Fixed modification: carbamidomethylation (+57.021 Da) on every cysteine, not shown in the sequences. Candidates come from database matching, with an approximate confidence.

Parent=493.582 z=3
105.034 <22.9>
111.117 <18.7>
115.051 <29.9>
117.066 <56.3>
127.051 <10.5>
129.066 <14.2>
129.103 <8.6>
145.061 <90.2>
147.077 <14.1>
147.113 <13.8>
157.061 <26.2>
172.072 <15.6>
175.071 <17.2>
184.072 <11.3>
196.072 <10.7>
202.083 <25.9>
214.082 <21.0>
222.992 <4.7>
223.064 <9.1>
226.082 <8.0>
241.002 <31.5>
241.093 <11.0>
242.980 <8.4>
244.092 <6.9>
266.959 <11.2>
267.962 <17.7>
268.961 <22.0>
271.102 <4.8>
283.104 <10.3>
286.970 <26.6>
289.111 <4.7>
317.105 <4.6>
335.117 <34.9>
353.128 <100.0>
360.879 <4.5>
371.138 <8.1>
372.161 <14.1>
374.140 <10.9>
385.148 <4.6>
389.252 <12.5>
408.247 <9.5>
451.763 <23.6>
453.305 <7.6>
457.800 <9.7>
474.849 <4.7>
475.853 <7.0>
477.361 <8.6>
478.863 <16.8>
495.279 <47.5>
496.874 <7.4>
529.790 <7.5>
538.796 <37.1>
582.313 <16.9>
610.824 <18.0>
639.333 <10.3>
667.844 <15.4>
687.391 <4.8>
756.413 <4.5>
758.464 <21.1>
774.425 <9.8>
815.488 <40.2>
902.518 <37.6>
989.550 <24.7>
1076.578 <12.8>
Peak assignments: y2-H2O at 115.05; a2 at 117.07; b2-H2O at 127.05; b2 at 145.06; internal SS-CO at 147.08; internal SS-H2O at 157.06; internal GGG at 172.07; internal SS at 175.07; b3-H2O at 184.07; b3 at 202.08; b4-H2O at 241.09; b6-H2O at 385.15; y4 at 389.25; y9^2 at 408.25; y10^2 at 451.76; y11^2 at 495.28; y12-H2O^2 at 529.79; y12^2 at 538.80; y13^2 at 582.31; y14^2 at 610.82; y15^2 at 639.33; y16^2 at 667.84; y8 at 758.46; y9 at 815.49; y10 at 902.52; y11 at 989.55; y12 at 1076.58
Shortlist:
1. SGGGGSSSSGGGRVKKGG (prob. 99%)
Formula: C56H99N23O24; Explained intensity: 55%; Cleavages seen: 10 of 17; Order not fixed by the main ion series: S1-G2, G11-V14, K15-G18

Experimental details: Source organism: Homo sapiens. Ni-NTA purification of 6His-SUMO2(T90K) conjugates from HEK293 cell lysates, Lys-C (optionally Glu-C) digestion, anti-diGly-lysine peptide immunoprecipitation, LC-MS/MS on Q Exactive. Recorded for this sample: material: cells; method: Q Exactive LC-MS/MS. Fragmentation | HCD.